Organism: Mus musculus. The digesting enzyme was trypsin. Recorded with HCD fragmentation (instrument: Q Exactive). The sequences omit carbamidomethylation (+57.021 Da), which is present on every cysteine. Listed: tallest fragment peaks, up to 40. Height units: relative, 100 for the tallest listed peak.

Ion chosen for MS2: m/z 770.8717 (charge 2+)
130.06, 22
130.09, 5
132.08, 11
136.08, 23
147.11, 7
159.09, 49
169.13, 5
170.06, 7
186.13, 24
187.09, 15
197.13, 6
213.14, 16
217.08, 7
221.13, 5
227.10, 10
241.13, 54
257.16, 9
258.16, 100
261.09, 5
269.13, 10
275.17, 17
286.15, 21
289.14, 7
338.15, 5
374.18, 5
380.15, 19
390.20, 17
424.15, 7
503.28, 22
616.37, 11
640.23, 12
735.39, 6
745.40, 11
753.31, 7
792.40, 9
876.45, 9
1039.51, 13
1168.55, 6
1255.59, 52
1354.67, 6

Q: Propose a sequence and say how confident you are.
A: WVSEYMEILDQK
P(correct): 99%

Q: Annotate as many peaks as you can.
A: y1-17 at 130.09 | imm. Y at 136.08 | y1 at 147.11 | imm. W at 159.09 | internal SE at 217.08 | y2-18 at 257.16 | a2 at 258.16 | internal ME at 261.09 | y2 at 275.17 | b2 at 286.15 | internal SEY at 380.15 | y3 at 390.20 | internal EYM at 424.15 | y4 at 503.28 | y5 at 616.37 | y6 at 745.40 | y7 at 876.45 | y8 at 1039.51 | y9 at 1168.55 | y10 at 1255.59 | y11 at 1354.67

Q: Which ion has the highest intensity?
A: m/z 258.16 is a2: the first 2 residues (WV), charge 1+, minus CO.

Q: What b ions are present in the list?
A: b2.